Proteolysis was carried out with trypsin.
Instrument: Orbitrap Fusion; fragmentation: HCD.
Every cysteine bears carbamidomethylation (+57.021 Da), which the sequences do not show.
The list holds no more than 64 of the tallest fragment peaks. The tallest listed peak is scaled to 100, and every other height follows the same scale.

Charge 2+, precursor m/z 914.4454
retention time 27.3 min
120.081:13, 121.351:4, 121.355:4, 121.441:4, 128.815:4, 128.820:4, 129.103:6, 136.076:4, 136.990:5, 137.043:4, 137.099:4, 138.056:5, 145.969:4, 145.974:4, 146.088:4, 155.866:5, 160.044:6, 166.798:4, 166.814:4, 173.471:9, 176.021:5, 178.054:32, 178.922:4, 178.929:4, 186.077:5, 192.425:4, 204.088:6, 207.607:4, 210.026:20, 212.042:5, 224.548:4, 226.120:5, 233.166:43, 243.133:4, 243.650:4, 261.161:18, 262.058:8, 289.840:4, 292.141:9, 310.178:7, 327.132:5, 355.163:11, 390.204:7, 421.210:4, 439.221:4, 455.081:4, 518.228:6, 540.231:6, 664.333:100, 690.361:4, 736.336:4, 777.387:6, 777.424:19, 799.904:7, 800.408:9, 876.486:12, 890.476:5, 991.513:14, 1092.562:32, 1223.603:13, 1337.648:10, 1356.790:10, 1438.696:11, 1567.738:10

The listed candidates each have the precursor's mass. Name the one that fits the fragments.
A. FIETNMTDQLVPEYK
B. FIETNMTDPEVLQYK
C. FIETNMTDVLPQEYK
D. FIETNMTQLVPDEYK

Selected: C, FIETNMTDVLPQEYK.

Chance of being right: 0.99
Labelled peaks: [(120.081, "imm(F)"), (129.103, "y1-H2O"), (136.076, "imm(Y)"), (226.120, "internal PQ"), (233.166, "a2"), (243.133, "internal IE"), (261.161, "b2"), (310.178, "y2"), (355.163, "internal PQE"), (390.204, "b3"), (421.210, "y3-H2O"), (439.221, "y3"), (518.228, "internal PQEY"), (664.333, "y5"), (736.336, "b6"), (777.424, "y6"), (876.486, "y7"), (991.513, "y8"), (1092.562, "y9"), (1223.603, "y10"), (1337.648, "y11"), (1438.696, "y12"), (1567.738, "y13")]